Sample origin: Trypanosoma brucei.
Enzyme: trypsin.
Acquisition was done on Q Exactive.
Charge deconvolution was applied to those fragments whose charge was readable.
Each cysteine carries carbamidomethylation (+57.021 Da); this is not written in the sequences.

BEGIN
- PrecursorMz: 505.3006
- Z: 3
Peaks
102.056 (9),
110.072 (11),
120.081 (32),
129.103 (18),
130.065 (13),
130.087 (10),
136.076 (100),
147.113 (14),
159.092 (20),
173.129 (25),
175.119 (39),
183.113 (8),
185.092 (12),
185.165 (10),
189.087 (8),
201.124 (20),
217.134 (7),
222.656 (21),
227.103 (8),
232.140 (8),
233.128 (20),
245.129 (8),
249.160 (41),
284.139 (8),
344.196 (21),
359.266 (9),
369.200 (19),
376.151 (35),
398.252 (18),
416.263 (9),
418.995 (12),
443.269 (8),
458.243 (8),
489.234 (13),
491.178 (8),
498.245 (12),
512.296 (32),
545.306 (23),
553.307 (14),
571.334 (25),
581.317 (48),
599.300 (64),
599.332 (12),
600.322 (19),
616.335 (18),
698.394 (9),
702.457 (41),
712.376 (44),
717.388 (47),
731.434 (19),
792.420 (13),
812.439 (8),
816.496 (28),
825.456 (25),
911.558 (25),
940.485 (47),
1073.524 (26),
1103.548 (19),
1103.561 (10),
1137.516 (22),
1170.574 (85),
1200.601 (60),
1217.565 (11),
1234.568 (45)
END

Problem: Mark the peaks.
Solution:
mz,ion
147.113,y1
359.266,y3
702.457,y6
816.496,y7
398.252,b3
512.296,b4
599.332,b5
698.394,b6
812.439,b7
129.103,y1-H2O
130.087,y1-NH3
581.317,b5-H2O
571.334,a5
120.081,F immonium

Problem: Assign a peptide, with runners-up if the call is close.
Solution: {"RLQNSVNPFVVLK": 0.99}